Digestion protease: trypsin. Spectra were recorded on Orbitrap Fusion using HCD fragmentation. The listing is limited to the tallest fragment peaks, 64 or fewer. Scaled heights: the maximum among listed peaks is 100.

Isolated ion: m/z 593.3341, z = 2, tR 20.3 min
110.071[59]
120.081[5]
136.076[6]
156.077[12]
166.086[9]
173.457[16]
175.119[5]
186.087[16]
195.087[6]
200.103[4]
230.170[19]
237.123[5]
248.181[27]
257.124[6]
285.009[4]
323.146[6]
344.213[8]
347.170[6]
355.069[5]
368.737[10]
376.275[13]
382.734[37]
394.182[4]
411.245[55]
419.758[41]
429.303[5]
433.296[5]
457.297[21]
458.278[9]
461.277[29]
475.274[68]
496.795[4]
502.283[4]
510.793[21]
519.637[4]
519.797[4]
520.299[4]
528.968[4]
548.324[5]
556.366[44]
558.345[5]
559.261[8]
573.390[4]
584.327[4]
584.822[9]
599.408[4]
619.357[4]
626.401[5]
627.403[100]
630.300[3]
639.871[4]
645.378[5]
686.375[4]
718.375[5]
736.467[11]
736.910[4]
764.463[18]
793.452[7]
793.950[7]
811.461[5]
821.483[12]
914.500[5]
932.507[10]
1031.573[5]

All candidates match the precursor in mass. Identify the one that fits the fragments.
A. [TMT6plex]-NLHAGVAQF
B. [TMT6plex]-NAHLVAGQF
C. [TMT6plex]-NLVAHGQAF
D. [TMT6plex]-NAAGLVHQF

Answer: C

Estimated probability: 99%
What each peak is: {"immonium H": 110.071, "immonium F": 120.081, "y1": 166.086, "int GQ": 186.087, "int HG": 195.087, "int QA": 200.103, "tag ion": 230.170, "y2": 237.123, "int GQA": 257.124, "int HGQ": 323.146, "b1": 344.213, "y3-H2O": 347.170, "b5++": 382.734, "int AHGQ": 394.182, "b6++": 411.245, "a2": 429.303, "b2": 457.297, "b7++": 475.274, "b8-NH3++": 502.283, "b8++": 510.793, "b3": 556.366, "y5": 559.261, "p-H2O++": 584.327, "p-NH3++": 584.822, "a4": 599.408, "b4": 627.403, "y6": 630.300, "a5": 736.467, "b5": 764.463, "b6": 821.483, "b7-NH3": 932.507}